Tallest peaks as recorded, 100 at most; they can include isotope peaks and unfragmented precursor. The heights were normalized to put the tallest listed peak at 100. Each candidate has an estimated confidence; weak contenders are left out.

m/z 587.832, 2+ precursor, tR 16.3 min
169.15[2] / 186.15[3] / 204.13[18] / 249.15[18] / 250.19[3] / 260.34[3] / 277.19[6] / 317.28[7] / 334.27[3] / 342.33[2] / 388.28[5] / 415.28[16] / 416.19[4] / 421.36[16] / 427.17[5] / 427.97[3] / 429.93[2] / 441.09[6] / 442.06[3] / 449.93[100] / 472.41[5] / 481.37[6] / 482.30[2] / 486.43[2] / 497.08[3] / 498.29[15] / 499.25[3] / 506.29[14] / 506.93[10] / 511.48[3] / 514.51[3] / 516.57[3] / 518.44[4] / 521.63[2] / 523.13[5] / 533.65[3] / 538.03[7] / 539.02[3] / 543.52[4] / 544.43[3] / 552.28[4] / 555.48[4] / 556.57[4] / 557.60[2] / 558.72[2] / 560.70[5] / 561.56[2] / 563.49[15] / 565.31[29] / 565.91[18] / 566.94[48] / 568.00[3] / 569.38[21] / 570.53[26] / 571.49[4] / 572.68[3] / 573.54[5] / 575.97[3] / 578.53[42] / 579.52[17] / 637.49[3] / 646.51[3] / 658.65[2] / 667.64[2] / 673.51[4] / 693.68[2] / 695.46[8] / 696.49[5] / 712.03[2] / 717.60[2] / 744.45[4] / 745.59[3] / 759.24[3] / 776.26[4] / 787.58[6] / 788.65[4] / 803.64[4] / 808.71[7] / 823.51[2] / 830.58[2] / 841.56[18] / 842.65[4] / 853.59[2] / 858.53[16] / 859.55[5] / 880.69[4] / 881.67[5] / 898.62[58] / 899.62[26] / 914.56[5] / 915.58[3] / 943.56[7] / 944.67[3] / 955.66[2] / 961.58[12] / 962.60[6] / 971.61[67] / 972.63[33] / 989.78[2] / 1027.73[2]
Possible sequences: unidentified

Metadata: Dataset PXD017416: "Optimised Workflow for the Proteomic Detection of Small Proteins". Sample source (organism): Bacillus subtilis subsp. subtilis str. 168. The sample: strain: 168 trp+; material: cells (intracellular proteins); extract: Lys-C digest; method: LTQ Orbitrap Elite, CID. Peptides were fragmented with CID. Expect fragment mass errors of up to 0.5 m/z.